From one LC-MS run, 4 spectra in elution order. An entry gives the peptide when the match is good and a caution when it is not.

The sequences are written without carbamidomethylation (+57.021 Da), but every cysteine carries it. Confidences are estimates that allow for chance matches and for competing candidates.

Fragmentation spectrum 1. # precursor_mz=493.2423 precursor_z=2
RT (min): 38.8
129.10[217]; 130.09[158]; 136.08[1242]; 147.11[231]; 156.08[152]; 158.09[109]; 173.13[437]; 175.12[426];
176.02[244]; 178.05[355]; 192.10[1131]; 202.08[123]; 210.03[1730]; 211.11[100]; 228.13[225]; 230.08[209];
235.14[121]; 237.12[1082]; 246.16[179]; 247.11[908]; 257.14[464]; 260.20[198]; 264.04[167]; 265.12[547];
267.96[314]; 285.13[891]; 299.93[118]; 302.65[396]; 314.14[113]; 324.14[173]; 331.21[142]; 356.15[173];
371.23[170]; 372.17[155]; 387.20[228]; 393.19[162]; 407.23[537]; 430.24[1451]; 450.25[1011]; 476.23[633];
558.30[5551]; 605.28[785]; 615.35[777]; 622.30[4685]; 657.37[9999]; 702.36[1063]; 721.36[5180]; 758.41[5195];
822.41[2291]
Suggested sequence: YTVQTM[Oxidation]AR [99%]
PTMs: oxidation on M6
Elemental formula: C41H68N12O14S
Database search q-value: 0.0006
Peak annotations: immonium Y at 136.08 | y1-17 at 158.09 | y1 at 175.12 | a2 at 237.12 | y2 at 246.16 | b2-18 at 247.11 | b2 at 265.12 | y5-18^2+ at 302.65 | y3 at 393.19 | y4-64 at 430.24 | y4-18 at 476.23 | y5-64 at 558.30 | y5 at 622.30 | y6-64 at 657.37 | y6 at 721.36 | y7-64 at 758.41 | y7 at 822.41

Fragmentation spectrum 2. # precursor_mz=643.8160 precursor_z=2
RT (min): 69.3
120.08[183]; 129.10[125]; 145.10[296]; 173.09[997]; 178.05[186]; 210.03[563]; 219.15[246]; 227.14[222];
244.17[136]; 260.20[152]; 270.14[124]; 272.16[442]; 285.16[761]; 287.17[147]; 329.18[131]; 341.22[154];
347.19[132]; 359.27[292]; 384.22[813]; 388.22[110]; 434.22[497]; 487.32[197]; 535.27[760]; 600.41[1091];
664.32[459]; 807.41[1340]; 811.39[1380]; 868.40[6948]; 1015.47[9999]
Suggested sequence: TAVFGFETSEAK [99%]
PTMs: none
Elemental formula: C58H87N13O20
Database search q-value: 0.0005
Peak annotations: immonium F at 120.08 | y1-18 at 129.10 | a2 at 145.10 | b2 at 173.09 | a3 at 244.17 | b3 at 272.16 | y3-18 at 329.18 | y3 at 347.19 | y4 at 434.22 | y5 at 535.27 | y6 at 664.32 | y7 at 811.39 | y8 at 868.40 | y9 at 1015.47

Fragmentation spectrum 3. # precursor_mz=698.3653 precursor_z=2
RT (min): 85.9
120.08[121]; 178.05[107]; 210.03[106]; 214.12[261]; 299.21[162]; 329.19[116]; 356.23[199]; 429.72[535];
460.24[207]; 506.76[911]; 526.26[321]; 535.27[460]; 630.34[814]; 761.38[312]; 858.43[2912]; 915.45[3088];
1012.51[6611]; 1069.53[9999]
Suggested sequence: GVGLGPGPMGLMGPR [99%]
PTMs: none
Elemental formula: C60H102N18O16S2
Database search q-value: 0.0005
Peak annotations: b3 at 214.12 | y3 at 329.19 | y8^2+ at 429.72 | y4 at 460.24 | y10^2+ at 506.76 | y11^2+ at 535.27 | y6 at 630.34 | y7 at 761.38 | y8 at 858.43 | y9 at 915.45 | y10 at 1012.51 | y11 at 1069.53

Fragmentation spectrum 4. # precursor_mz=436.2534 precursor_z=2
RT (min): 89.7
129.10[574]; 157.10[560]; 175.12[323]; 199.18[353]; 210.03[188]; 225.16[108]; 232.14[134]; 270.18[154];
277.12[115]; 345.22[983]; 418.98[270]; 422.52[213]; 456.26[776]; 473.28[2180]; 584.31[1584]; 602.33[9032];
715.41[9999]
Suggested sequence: VGIDNVVR [50%]; or VGLQADIR [5%]
More than one peptide fits the precursor and some of the fragments.
Peak annotations, assuming the first: a2 at 129.10 | b2 at 157.10 | y1 at 175.12 | b3 at 270.18 | y5-18 at 584.31 | y5 at 602.33 | y6 at 715.41

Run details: The sample was obtained from Homo sapiens. The study asks whether the tumor extracellular matrix directly educates tumor-associated macrophage phenotypes in ovarian cancer omental metastasis. Patient metastatic tissues were decellularized, and their ECM composition was profiled by ECM-focused proteomics; these profiles were grouped into ECM composition groups and related to disease score and immune cell counts. Monocytes were then cultured on the decellularized tissues. Enzyme: trypsin. MS used: Q Exactive.